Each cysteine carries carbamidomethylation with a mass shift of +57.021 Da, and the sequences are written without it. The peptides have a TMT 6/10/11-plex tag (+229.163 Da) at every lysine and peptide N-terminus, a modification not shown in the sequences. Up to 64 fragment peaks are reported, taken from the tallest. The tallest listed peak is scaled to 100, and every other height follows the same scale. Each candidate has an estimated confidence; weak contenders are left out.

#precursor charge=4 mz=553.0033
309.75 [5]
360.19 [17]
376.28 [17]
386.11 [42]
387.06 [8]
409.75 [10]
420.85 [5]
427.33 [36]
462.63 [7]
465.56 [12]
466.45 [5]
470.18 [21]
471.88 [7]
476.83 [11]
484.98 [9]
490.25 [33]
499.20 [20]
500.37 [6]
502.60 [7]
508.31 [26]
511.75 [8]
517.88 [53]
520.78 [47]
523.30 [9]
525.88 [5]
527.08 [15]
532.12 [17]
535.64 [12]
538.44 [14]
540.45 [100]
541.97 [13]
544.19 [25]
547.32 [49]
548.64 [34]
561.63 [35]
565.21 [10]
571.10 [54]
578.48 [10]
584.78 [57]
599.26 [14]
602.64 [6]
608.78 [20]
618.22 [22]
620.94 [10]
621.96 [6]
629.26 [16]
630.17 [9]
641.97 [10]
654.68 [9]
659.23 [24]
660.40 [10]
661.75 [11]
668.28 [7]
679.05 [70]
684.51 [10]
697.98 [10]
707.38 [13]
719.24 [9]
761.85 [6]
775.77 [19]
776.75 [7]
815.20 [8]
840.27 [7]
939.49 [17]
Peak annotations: y3 386.11, y4 499.20, y5 659.23, y7^2 427.33, y8^2 484.98, y10^2 629.26, y11^2 697.98, b3 668.28, b4 815.20, b5^2 476.83, b9^2 707.38, b10^2 775.77, b10^3 517.88, b11^3 571.10, b2 or y9-H2O^2 540.45, b8^2 or b14^3 679.05, precursor-H2O^4 548.64, y3 iso1 387.06, y4 iso1 500.37, y5 iso1 660.40
Peptide call: YFQFHCEN[Deamidated]GHCIPNR
Certainty: 0.98
PTMs: deamidation on N8 | Chemical formula: C94[13C]4H138N27[15N]O27S2 | Theoretical neutral mass: 2207.9832 Da | Precursor error: +0.4 ppm | Explained intensity: 45% | Observed mass: 2207.984 Da

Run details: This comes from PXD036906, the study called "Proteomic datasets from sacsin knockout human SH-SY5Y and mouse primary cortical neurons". Species sampled: Mus musculus. The digestion used trypsin. How were the ions fragmented? By CID. Fragments were measured at unit resolution, so match them within 0.5 m/z.